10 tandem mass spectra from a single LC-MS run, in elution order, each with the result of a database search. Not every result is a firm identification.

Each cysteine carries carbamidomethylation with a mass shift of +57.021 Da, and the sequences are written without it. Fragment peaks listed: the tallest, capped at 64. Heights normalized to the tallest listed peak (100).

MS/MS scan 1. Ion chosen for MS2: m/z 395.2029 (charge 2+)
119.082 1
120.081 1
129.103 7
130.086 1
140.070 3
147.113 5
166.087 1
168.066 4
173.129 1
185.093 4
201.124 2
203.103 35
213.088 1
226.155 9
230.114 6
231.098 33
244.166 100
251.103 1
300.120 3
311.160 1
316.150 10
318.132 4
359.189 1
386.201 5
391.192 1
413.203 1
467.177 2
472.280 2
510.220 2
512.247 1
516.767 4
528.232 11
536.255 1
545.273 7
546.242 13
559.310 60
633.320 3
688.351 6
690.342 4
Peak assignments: 129.103 is y_1-18; 130.086 is y_1-17; 147.113 is y_1; 173.129 is int(SI-28); 201.124 is int(SI); 203.103 is a_2; 213.088 is b_2-18; 226.155 is y_2-18; 231.098 is b_2; 244.166 is y_2; 300.120 is b_3-18; 316.150 is int(SID); 318.132 is b_3; 386.201 is parent-18^2; 413.203 is b_4-18; 472.280 is y_4; 528.232 is b_5-18; 546.242 is b_5; 559.310 is y_5; 688.351 is y_6
Top candidate: TQ(deam)SIDPK (confident)
Mass error: -0.4 ppm

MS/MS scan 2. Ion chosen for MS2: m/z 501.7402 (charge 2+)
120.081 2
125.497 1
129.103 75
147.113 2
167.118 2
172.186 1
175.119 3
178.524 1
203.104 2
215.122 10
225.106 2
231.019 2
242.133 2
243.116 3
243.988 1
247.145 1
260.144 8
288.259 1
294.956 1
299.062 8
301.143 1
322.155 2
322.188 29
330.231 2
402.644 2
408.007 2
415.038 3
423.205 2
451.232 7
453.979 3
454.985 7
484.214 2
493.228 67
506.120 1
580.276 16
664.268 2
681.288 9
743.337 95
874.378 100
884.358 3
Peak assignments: 120.081 is F immonium; 175.119 is y_1; 242.133 is b_2-18; 243.116 is b_2-17; 260.144 is b_2; 322.188 is y_2; 423.205 is b_3; 451.232 is y_3; 493.228 is parent-17^2; 580.276 is y_4; 664.268 is b_5-17; 681.288 is b_5; 743.337 is y_5; 874.378 is y_6
Top candidate: KMYEEFR (confident)
Mass error: +1.8 ppm

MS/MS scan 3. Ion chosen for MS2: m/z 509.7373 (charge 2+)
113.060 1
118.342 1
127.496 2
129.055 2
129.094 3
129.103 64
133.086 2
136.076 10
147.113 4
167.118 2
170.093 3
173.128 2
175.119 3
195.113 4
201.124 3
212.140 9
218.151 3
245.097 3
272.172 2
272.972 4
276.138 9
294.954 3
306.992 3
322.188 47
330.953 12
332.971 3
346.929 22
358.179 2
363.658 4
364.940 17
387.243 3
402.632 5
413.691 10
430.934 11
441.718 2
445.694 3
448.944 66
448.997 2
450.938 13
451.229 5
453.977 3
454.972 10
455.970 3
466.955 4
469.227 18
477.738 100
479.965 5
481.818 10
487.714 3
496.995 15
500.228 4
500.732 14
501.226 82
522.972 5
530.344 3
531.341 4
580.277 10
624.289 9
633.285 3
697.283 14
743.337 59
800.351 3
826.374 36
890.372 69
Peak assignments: 136.076 is Y immonium; 175.119 is y_1; 212.140 is b_2-64; 276.138 is b_2; 322.188 is y_2; 363.658 is y_5-17^2; 413.691 is y_6-64^2; 445.694 is y_6^2; 451.229 is y_3; 477.738 is parent-64^2; 500.732 is parent-18^2; 501.226 is parent-17^2; 580.277 is y_4; 633.285 is b_5-64; 697.283 is b_5; 743.337 is y_5; 826.374 is y_6-64; 890.372 is y_6
Top candidate: KM(ox)YEEFR (confident)
Mass error: +1.1 ppm

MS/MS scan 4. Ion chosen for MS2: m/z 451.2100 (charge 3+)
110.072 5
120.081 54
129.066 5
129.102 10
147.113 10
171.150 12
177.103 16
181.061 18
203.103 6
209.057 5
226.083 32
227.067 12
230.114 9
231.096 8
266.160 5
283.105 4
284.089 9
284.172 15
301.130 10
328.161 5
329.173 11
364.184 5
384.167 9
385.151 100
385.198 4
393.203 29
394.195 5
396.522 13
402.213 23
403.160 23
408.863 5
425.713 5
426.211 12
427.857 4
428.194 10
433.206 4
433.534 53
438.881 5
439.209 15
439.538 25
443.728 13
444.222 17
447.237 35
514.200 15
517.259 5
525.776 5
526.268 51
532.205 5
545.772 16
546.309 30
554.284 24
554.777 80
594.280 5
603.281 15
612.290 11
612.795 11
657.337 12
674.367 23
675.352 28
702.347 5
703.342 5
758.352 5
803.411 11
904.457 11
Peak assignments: 110.072 is H immonium; 120.081 is F immonium; 129.102 is y_1-18; 147.113 is y_1; 226.083 is b_2-18; 227.067 is b_2-17; 266.160 is y_2-18; 283.105 is b_3-18; 284.089 is b_3-17; 284.172 is y_2; 301.130 is int(YH); 329.173 is y_5-17^2; 402.213 is y_6^2; 443.728 is y_7-18^2; 444.222 is y_7-17^2; 447.237 is y_3; 517.259 is y_8-18^2; 526.268 is y_8^2; 532.205 is b_5-17; 545.772 is y_9-18^2; 546.309 is y_4; 554.777 is y_9^2; 603.281 is y_10-17^2; 657.337 is y_5-17; 674.367 is y_5; 803.411 is y_6; 904.457 is y_7
Top candidate: ENGFTQ(deam)QVYHK (possible) / ENGFTQQ(deam)VYHK (unlikely)

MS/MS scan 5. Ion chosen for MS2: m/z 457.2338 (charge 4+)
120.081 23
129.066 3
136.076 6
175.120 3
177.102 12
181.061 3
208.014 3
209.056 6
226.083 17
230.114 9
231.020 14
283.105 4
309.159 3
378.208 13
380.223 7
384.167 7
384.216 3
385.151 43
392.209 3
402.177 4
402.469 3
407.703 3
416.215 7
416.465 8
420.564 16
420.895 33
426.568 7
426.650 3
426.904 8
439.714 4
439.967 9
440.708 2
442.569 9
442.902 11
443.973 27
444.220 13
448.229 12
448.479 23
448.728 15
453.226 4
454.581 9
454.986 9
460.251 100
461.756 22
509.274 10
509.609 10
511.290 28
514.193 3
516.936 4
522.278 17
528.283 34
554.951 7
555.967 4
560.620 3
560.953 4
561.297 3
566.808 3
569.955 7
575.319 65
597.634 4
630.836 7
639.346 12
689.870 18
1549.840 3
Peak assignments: 120.081 is F immonium; 136.076 is Y immonium; 175.120 is y_1; 226.083 is b_2-18; 230.114 is int(TQ); 283.105 is b_3-18; 380.223 is y_5^2; 426.568 is y_9^3; 426.904 is y_9^3 M+1; 460.251 is y_10^3; 461.756 is y_6^2; 509.274 is y_11^3; 509.609 is y_11^3 M+1; 511.290 is y_7^2; 528.283 is y_12^3; 566.808 is y_8-17^2; 575.319 is y_8^2; 630.836 is y_9-17^2; 639.346 is y_9^2; 689.870 is y_10^2
Top candidate: ENGFTQQVYHKYRR (confident)
Mass error: +2.3 ppm

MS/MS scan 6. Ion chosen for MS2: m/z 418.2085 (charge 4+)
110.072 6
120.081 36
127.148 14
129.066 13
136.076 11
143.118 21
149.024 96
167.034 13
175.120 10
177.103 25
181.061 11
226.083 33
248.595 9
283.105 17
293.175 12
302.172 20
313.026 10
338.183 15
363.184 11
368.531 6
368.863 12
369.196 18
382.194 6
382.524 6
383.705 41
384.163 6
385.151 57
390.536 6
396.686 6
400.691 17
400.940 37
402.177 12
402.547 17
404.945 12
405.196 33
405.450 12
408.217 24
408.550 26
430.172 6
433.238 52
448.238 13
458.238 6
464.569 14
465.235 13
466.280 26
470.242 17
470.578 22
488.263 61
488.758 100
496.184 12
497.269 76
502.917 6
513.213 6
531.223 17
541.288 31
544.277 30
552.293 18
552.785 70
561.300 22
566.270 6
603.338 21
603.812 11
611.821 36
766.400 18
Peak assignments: 110.072 is H immonium; 120.081 is F immonium; 136.076 is Y immonium; 175.120 is y_1; 226.083 is b_2-18; 283.105 is b_3-18; 302.172 is y_4^2; 338.183 is y_2; 383.705 is y_5^2; 408.217 is y_9^3; 408.550 is y_9^3 M+1; 430.172 is b_4-18; 433.238 is y_6^2; 466.280 is y_3; 488.758 is y_7-17^2; 497.269 is y_7^2; 531.223 is b_5-18; 552.785 is y_8-17^2; 561.300 is y_8^2; 603.338 is y_4; 611.821 is y_9^2; 766.400 is y_5
Top candidate: ENGFTQQVYHKYR (confident)
Mass error: +2.4 ppm

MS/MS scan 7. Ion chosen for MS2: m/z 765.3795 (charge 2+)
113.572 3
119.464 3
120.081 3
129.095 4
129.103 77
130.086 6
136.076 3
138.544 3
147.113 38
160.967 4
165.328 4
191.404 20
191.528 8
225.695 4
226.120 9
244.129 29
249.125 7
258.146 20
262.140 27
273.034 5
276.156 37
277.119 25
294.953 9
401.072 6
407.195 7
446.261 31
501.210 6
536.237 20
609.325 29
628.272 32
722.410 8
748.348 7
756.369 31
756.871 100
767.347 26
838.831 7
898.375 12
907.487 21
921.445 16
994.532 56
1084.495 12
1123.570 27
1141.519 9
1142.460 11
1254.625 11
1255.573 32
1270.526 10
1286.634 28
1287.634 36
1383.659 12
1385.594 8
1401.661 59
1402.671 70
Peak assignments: 129.103 is y_1-18; 130.086 is y_1-17; 136.076 is Y immonium; 147.113 is y_1; 226.120 is b_2-18; 244.129 is b_2; 258.146 is y_2-18; 276.156 is y_2; 407.195 is b_3; 446.261 is y_4; 536.237 is b_4; 609.325 is y_5; 722.410 is y_6; 756.369 is parent-18^2; 756.871 is parent-17^2; 907.487 is y_8; 921.445 is b_8; 994.532 is y_9; 1084.495 is b_9; 1123.570 is y_10; 1141.519 is b_10; 1286.634 is y_11; 1287.634 is y_11 M+1; 1383.659 is b_12; 1401.661 is y_12; 1402.671 is y_12 M+1
Top candidate: KDYESGQLYGLEK (confident)
Mass error: +2.3 ppm

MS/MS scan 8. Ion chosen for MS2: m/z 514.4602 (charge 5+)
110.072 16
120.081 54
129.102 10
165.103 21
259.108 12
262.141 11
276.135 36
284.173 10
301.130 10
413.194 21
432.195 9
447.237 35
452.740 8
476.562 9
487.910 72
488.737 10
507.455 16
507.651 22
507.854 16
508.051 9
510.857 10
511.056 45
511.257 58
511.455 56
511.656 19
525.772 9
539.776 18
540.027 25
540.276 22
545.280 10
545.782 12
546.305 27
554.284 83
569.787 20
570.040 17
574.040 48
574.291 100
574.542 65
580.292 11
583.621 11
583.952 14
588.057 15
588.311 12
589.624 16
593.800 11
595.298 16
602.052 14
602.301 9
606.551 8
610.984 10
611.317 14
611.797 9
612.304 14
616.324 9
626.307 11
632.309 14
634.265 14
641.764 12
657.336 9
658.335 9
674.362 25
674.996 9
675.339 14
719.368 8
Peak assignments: 110.072 is H immonium; 120.081 is F immonium; 129.102 is y_1-18; 259.108 is b_2-17; 276.135 is b_2; 284.173 is y_2; 301.130 is int(YH); 413.194 is b_3; 432.195 is b_7^2; 447.237 is y_3; 487.910 is b_12^3; 488.737 is b_8^2; 510.857 is parent-18^5; 511.056 is parent-17^5; 511.257 is parent-17^5 M+1; 511.455 is parent-17^5 M+2; 511.656 is parent-17^5 M+3; 525.772 is y_8^2; 545.280 is b_9^2; 545.782 is b_9^2 M+1; 546.305 is y_4; 554.284 is y_9^2; 589.624 is b_15^3; 611.797 is y_10^2; 632.309 is b_16^3; 657.336 is y_5-17; 674.362 is y_5; 674.996 is b_17^3; 719.368 is y_18^3
Top candidate: FQHPSHELLKEN(deam)GFTQQVYHK (confident)
Mass error: +3.5 ppm

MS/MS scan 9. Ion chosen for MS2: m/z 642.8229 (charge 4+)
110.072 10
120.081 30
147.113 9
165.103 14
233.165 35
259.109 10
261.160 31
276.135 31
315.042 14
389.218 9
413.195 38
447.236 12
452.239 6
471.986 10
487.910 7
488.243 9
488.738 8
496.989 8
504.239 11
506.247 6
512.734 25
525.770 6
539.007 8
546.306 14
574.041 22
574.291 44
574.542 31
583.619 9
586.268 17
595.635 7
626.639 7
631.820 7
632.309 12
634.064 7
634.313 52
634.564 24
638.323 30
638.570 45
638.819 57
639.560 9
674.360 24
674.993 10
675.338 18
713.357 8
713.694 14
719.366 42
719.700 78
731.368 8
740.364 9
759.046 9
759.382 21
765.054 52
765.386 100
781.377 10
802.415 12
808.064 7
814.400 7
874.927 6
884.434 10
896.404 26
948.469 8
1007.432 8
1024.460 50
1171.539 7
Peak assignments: 110.072 is H immonium; 120.081 is F immonium; 147.113 is y_1; 259.109 is b_2-17; 276.135 is b_2; 413.195 is b_3; 447.236 is y_3; 452.239 is y_7^2; 487.910 is b_12^3; 488.243 is b_12^3 M+1; 488.738 is b_8^2; 525.770 is y_8^2; 546.306 is y_4; 574.041 is y_19^4; 574.291 is y_19^4 M+1; 574.542 is y_19^4 M+2; 632.309 is b_16^3; 638.323 is parent-18^4; 638.570 is parent-17^4; 638.819 is parent-17^4 M+1; 674.360 is y_5; 674.993 is b_17^3; 719.366 is y_18^3; 719.700 is y_18^3 M+1; 731.368 is b_12^2; 740.364 is y_12^2; 765.054 is y_19^3; 765.386 is y_19^3 M+1; 802.415 is y_6; 808.064 is b_20^3; 874.927 is b_15-18^2
Top candidate: FQHPSHELLKEN(deam)GFTQQVYHK (probable)
Mass error: +2.6 ppm

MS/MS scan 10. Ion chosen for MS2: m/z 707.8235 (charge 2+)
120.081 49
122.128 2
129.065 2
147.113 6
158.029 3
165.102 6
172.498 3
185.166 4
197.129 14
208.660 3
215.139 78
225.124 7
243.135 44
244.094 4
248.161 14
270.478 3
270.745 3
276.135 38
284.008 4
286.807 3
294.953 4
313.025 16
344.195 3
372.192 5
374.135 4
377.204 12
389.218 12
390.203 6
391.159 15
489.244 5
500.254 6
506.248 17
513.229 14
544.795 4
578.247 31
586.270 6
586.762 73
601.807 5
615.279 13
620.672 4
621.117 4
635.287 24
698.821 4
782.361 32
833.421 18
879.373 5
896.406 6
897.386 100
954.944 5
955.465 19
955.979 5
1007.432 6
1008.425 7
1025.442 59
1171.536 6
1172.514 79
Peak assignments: 120.081 is F immonium; 147.113 is y_1; 215.139 is a_2; 225.124 is b_2-18; 243.135 is b_2; 244.094 is int(QD); 248.161 is y_2; 276.135 is int(FQ); 372.192 is b_3-18; 377.204 is y_3; 389.218 is int(IFQ); 390.203 is b_3; 391.159 is int(FQD); 500.254 is b_4-18; 506.248 is y_4; 513.229 is y_8^2; 578.247 is y_9-17^2; 586.762 is y_9^2; 615.279 is b_5-18; 635.287 is y_5; 698.821 is parent-18^2; 782.361 is y_6; 879.373 is y_7-18; 897.386 is y_7; 1007.432 is y_8-18; 1008.425 is y_8-17; 1025.442 is y_8; 1172.514 is y_9
Top candidate: EIFQDFQ(deam)EETK (confident)
Mass error: +1.7 ppm

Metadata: The biological source of the sample is Homo sapiens. Proteins were cut into peptides with trypsin. MS2 fragmentation method: HCD.